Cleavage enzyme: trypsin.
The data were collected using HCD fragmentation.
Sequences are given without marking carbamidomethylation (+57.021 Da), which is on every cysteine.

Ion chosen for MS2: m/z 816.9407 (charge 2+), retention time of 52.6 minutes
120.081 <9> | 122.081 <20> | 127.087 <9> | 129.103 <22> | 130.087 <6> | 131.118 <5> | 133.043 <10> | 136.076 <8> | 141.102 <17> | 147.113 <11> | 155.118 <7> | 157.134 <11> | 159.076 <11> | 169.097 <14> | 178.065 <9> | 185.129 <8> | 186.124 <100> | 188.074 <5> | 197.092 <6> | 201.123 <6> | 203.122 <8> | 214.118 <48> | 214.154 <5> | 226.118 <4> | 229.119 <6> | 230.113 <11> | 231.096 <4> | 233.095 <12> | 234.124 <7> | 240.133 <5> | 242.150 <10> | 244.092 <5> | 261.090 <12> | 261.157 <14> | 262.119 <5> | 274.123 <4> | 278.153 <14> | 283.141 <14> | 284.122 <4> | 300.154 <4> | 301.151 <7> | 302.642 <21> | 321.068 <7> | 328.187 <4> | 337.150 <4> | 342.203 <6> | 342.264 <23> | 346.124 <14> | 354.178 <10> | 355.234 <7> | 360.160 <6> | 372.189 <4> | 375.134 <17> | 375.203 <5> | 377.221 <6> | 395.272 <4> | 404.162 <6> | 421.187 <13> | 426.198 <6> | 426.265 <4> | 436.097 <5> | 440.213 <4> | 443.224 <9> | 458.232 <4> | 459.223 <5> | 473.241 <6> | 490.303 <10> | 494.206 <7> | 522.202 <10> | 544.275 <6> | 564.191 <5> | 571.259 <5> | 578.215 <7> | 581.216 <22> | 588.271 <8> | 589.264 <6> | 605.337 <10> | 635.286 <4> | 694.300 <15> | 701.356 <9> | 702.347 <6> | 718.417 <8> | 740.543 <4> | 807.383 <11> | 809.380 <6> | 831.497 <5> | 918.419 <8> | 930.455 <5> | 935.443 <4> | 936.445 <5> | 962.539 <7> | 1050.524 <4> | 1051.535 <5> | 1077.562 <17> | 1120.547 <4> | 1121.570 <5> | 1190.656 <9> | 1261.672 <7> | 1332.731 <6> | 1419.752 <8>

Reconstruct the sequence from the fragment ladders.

With a charge of 2+, the precursor at m/z 816.9407 amounts to 1631.867 Da as a neutral molecule.

y series (read from the C-terminus; start 19.018, water plus a proton):
y1 147.113: +128.095 = K
y2 278.153: +131.040 = M
y3 377.221: +99.068 = V
y4 490.303: +113.082 = L/I
y5 605.337: +115.034 = D
y6 718.417: +113.080 = L/I
y7 831.497: +113.080 = L/I
y8 962.539: +131.042 = M
y9 1077.562: +115.023 = D
y10 1190.656: +113.094 = L/I
y12 1332.731: +142.075 = tentatively A + A
y13 1419.752: +87.021 = S
Gap from the last y ion to MH+: 213.12 = tentatively G + R, or N + V, order unknown

Reading the b ions from the N-terminus, with a proton (1.007) as the start:
b2 214.118: +213.111 = tentatively G + R, or N + V, order unknown
b3 301.151: +87.033 = S
b4 372.189: +71.038 = A
b5 443.224: +71.035 = A

What the steps support is [gap 213.111]SAALDMLLDLVMK; they leave the rest open. I and L are not distinguished.

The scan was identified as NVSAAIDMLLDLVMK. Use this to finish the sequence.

Gap 213.111 -> NV (213.111)
Calculated mass 1631.863 Da; observed 1631.867 Da.

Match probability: 0.99
Matched peaks: y1-H2O at 129.103, y1-NH3 at 130.087, y1 at 147.113, a2 at 186.124, b2-NH3 at 197.092, b2 at 214.118, int SAA at 230.113, y2 at 278.153, b3-H2O at 283.141, b3-NH3 at 284.122, int AID at 300.154, b3 at 301.151, int DLV at 328.187, int LLD at 342.203, b4-H2O at 354.178, int IDM at 360.160, b4 at 372.189, y3 at 377.221, b5-NH3 at 426.198, b5 at 443.224, int DLVM at 459.223, int IDML at 473.241, y4 at 490.303, y5 at 605.337, y6 at 718.417, y7 at 831.497, y8 at 962.539, y9 at 1077.562, y10 at 1190.656, y11 at 1261.672, y12 at 1332.731, y13 at 1419.752
Probably mixed in: MENFITMTEDIAIQLLCCNK [z=3] - b2 at 261.090, y2 at 261.157, b3 at 375.134, y3 at 421.187, b4 at 522.202, y4 at 581.216, b5 at 635.286, y5 at 694.300, y6 at 807.383, y7 at 935.443